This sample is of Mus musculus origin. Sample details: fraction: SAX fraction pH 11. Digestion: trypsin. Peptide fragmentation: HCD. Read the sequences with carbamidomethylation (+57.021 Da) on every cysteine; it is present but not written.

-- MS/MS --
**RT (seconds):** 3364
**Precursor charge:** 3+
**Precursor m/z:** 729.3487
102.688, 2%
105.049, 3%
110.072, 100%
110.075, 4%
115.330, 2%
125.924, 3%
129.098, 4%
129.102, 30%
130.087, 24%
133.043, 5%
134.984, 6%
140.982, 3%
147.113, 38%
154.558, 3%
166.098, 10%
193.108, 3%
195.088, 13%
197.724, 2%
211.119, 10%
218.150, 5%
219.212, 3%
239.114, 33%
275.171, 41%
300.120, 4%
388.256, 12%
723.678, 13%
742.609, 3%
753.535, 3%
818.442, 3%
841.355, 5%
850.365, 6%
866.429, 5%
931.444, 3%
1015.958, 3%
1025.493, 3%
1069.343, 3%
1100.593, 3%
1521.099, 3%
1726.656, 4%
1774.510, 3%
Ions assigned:
- H immonium, 110.07
- y1-18, 129.10
- y1-17, 130.09
- C(cam) immonium, 133.04
- y1, 147.11
- a2, 211.12
- y2, 218.15
- b2, 239.11
- y3, 275.17
- y4, 388.26
- precursor-17^3, 723.68
- b15-18^2, 841.36
- b15^2, 850.37
- y16^2, 866.43
- y10, 1100.59
Leading candidate: HTSETADALCPRCAEVIGAK - probable
Elemental formula: C89H148N28O32S2
Theoretical neutral mass: 2185.0256 Da
Share of listed intensity explained: 77%
Bond coverage: 8 of 19
Protein: Isoleucine--tRNA ligase, mitochondrial (Iars2, Q8BIJ6)
Residues: 993-1012
Protein's organism: Mus musculus
Precursor neutral mass: 2185.024 Da